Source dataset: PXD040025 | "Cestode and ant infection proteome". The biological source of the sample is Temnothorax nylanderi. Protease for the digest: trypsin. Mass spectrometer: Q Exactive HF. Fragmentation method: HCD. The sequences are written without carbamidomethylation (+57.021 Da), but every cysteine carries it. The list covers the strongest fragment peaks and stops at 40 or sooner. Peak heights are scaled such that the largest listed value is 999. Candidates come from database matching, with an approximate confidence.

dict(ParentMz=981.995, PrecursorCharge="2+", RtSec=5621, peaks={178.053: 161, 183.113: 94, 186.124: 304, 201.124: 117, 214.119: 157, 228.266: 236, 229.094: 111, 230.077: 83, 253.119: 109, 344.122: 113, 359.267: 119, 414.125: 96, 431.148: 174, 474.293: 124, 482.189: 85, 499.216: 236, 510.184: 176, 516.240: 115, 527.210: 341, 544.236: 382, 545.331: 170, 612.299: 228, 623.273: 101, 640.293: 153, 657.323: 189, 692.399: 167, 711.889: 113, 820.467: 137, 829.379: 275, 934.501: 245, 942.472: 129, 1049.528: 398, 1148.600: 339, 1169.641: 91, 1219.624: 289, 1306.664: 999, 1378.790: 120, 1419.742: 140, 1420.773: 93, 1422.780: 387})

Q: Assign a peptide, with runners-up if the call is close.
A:
#1 LSDNNISAVDNGAFADLVK (99%)

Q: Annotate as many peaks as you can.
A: 359.267 (y3) | 474.293 (y4) | 545.331 (y5) | 692.399 (y6) | 820.467 (y8) | 934.501 (y9) | 1049.528 (y10) | 1148.600 (y11) | 1219.624 (y12) | 1306.664 (y13) | 1419.742 (y14) | 201.124 (b2) | 544.236 (b5) | 657.323 (b6) | 183.113 (b2-H2O) | 527.210 (b5-NH3) | 640.293 (b6-NH3) | 516.240 (a5) | 229.094 (internal NN) | 230.077 (internal DN) | 344.122 (internal DNN)